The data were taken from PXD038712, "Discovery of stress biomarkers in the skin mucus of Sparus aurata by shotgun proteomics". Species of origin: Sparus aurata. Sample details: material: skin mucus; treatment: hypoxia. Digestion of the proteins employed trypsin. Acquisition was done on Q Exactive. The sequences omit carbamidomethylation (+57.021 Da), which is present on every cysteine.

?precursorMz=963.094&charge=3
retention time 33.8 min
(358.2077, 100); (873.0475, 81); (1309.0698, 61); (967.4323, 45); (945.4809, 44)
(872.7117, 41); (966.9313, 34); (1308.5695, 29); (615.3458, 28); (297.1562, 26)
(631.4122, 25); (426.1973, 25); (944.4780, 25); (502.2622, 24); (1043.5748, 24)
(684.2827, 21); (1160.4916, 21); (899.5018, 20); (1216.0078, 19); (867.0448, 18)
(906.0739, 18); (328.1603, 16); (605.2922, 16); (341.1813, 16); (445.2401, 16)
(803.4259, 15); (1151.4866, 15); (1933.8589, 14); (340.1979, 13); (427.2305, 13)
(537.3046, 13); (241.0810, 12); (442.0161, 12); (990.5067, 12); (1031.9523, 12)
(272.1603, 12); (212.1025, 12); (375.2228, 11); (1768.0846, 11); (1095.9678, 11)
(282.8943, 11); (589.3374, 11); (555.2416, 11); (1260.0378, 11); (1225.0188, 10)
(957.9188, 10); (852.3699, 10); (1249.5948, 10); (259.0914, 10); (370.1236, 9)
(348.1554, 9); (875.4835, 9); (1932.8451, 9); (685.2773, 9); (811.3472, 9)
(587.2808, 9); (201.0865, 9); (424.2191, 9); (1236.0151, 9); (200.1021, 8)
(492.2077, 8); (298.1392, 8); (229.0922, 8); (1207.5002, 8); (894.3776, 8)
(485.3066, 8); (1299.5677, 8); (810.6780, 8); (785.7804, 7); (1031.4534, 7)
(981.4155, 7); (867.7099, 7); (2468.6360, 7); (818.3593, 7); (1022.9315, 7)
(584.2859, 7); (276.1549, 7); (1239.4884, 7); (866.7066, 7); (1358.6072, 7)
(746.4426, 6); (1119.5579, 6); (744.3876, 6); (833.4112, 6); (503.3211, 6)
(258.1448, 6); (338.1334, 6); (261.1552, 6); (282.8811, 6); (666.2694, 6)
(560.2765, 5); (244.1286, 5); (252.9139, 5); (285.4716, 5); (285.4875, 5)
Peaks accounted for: y2 +EK at 276.1549, y3 +V at 375.2228, y4 +K at 503.3211, y5 +K at 631.4122, y6 +D at 746.4426, y7 +E at 875.4835, y8 +D at 990.5067, y9 +E at 1119.5579, y9^2+ at 560.2765, y13^2+ at 818.3593, y16 +PAE at 1932.8451, y16^2+ at 966.9313, y17^2+ +E at 1031.4534, y18^2+ +E at 1095.9678, y19^2+ +E at 1160.4916, y21^2+ +AQ at 1260.0378, y22^2+ +P at 1308.5695, y22^3+ at 872.7117, b3 +TAV at 272.1603, y2-H2O at 258.1448, y4-H2O at 485.3066, y16-H2O^2+ at 957.9188, y17-NH3^2+ at 1022.9315, y19-H2O^2+ at 1151.4866, y20-NH3^2+ at 1216.0078, y22-H2O^2+ at 1299.5677, int. PAQ at 297.1562, int. EPA at 298.1392, int. PAQE at 426.1973, int. PAQEE at 555.2416, int. PAQEEE at 684.2827, y22^3+ isotope at 873.0475, y16^2+ isotope at 967.4323, y17^2+ isotope at 1031.9523, y22^2+ isotope at 1309.0698, y16 isotope at 1933.8589
Candidate peptides:
- TAVPAQEEEPAEEEEEEDEDKKVEK | 90%
Elemental formula: C119H187N29O54; Theoretical neutral mass: 2886.2778 Da; Intensity explained: 46%; Backbone bonds with an ion: 15 of 24; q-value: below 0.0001; Protein match: Eukaryotic translation initiation factor 4 gamma, 1a (EIF4G1, A0A671UT41); Protein's organism: Sparus aurata; Measured neutral mass: 2886.260 Da